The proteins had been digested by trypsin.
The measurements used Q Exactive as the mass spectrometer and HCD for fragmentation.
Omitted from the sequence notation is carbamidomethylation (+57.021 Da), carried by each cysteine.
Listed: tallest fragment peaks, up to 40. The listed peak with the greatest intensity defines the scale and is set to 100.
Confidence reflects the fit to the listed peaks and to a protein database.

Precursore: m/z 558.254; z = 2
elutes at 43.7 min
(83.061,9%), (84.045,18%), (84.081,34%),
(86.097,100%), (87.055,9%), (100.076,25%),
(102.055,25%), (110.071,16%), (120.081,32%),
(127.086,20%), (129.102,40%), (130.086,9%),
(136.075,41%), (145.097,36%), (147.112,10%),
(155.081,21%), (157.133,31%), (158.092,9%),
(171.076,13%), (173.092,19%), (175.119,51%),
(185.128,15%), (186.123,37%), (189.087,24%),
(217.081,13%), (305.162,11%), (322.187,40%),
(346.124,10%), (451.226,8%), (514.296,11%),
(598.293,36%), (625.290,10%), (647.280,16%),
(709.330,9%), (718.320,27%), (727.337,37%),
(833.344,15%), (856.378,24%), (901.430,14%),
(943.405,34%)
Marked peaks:
m/z 175.119: y1
m/z 322.187: y2
m/z 451.226: y3
m/z 598.293: y4
m/z 727.337: y5
m/z 856.378: y6
m/z 943.405: y7
m/z 173.092: b2
m/z 158.092: y1-NH3
m/z 305.162: y2-NH3
m/z 709.330: y5-H2O
m/z 155.081: b2-H2O
m/z 145.097: a2
m/z 346.124: SEE internal
m/z 84.045: imm. E-H2O
m/z 102.055: imm. E
m/z 120.081: imm. F
Candidate: ATSEEFEFR
Reliability: firm, 99%
Modifications: none
Elemental formula: C49H70N12O18
Explained intensity: 44%
Cleavages seen: 7 of 8
Precursor neutral mass: 1114.493 Da